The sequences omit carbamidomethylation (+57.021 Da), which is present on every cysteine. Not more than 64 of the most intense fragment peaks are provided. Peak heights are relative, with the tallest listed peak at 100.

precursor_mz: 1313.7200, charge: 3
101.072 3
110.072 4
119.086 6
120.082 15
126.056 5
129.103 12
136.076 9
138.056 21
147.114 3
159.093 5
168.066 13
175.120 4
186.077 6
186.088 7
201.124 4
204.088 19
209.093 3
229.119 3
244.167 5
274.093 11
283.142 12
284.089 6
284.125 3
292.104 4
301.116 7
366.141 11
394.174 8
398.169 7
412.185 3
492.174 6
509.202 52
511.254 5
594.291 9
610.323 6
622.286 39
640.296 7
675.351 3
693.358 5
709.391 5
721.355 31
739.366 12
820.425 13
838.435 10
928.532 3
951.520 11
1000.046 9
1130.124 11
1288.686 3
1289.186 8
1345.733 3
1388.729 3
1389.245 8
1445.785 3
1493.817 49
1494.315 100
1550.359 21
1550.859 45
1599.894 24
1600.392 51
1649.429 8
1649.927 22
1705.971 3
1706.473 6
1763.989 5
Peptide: QDAVN[Deamidated]LPVIPGKSEKKLLPQTATKGDEEEVKHTIPK (low, 50%); else Q[Deamidated]DAVNLPVIPGKSEKKLLPQTATKGDEEEVKHTIPK (very low, 10%); else another sequence or form (low, 40%)
Positional isomers that this scan does not fully resolve.
Fragment annotation for the leading candidate:
101.072 a1
110.072 imm H
129.103 y1-H2O
147.114 y1
244.167 y2
721.355 b7-H2O
739.366 b7
820.425 b8-H2O
838.435 b8
951.520 b9
1649.429 y30^2+
1649.927 y30^2+ iso1
1705.971 b16

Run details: Sample: Homo sapiens. Fragmentation was carried out by HCD.